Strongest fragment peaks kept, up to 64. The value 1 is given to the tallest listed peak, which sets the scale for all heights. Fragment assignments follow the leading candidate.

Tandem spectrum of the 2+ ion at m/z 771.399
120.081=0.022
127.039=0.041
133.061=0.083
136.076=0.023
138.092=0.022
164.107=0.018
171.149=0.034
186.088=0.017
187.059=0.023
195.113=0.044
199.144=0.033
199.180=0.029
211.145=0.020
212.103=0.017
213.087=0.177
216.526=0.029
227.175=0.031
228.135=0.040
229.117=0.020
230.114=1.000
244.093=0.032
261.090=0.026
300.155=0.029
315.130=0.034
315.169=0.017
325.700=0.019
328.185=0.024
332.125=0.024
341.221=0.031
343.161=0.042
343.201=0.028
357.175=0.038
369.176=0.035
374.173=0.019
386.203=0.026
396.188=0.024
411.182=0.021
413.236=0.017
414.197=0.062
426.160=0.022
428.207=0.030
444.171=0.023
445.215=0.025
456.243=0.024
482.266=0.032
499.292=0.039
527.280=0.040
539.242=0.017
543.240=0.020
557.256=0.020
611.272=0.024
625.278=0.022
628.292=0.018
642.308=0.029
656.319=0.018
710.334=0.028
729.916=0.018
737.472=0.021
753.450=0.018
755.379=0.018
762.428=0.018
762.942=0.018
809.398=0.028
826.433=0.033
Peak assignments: y1 +N = 133.061; y2 +P = 230.114; y3 +I = 343.201; b2 +VV = 199.144; b3 +E = 328.185; b6 +ANE = 642.308; b8 +LA = 826.433; y2-H2O = 212.103; y2-NH3 = 213.087; b6-NH3 = 625.278; b8-NH3 = 809.398; a2 = 171.149; int(AN) = 186.088; int(II-CO) = 199.180; int(IP) = 211.145; int(II) = 227.175; int(VE) = 229.117; int(NE) = 244.093; int(ME) = 261.090; int(VEA) = 300.155; int(EAN) = 315.130; int(AME) = 332.125; int(NEL) = 357.175; int(MEI) = 374.173; int(VEAN) = 414.197; int(EANE) = 444.171; int(ELAM) = 445.215
Candidate: VVEANELAMEIIPN (confidence 0.99)
Chemical formula: C67H112N16O23S; Theoretical neutral mass: 1540.7807 Da; Intensity explained: 67%; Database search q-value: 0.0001; Source protein: UTP--glucose-1-phosphate uridylyltransferase (AA0117_g7352, A0A177DF97); Protein positions: 351-364; Neutral mass: 1540.783 Da; Termini: one end was not made by the enzyme

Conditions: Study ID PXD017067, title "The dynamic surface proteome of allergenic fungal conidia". Conditions of this sample: organism: Alternaria alternata; material: resting conidia. Proteolytic enzyme: trypsin. Data were collected on Q Exactive.